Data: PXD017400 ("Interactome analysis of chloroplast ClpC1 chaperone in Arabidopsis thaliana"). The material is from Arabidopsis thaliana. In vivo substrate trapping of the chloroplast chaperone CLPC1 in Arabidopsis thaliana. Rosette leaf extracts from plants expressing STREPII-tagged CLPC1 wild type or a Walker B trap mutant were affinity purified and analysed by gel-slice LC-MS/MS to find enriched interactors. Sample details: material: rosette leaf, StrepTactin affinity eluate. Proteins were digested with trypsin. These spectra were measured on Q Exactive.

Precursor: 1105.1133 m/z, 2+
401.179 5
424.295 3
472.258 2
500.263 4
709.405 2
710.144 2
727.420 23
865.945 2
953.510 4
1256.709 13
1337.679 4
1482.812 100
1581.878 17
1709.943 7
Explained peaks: 1256.709 = y_11 | 1482.812 = y_13 +PE | 1581.878 = y_14 +V | 1709.943 = y_15 +K | 401.179 = b_3 +(fo)-FQP | 727.420 = b_6 +VKV | 953.510 = b_8 +PE | 709.405 = b_6-H2O | 424.295 = int PVKV
Sequences that fit:
  (fo)-FQPVKVPEPTVDETIQILK 0.30
  FQPVK(fo)VPEPTVDETIQILK 0.10
Neutral mass: 2208.212 Da